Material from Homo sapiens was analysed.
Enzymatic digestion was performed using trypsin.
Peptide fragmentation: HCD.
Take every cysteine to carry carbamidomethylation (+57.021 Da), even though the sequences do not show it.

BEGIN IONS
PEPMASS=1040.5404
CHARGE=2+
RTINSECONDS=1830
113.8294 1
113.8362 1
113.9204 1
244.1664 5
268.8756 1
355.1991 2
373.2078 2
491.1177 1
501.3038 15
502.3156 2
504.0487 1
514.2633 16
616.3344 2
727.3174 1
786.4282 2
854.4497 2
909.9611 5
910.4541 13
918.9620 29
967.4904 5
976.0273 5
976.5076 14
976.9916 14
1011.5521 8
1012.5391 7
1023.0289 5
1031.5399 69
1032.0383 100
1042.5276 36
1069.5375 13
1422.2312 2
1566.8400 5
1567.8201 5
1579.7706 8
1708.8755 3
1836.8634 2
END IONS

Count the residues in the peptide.
Residues: 17.

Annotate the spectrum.
244.1664	y2 +PK
373.2078	y3 +E
501.3038	y4 +K
616.3344	y5 +D
786.4282	y7 +GL
1011.5521	y9 +PQ
1566.8400	y13
976.0273	y16^2 +RLD
514.2633	b4
1069.5375	b8
1579.7706	b13
854.4497	b14^2 +K
918.9620	b15^2 +E
967.4904	b16^2 +P
355.1991	y3-H2O
909.9611	b15-H2O^2
910.4541	b15-NH3^2
1031.5399	precursor-H2O^2
1032.0383	precursor-NH3^2

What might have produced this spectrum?
#1 ERLDYYTKPQGLDKEPK | 0.99

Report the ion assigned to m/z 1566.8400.
Ion y13 is the peak at m/z 1566.8400: the last 13 residues (YYTKPQGLDKEPK), charge 1+.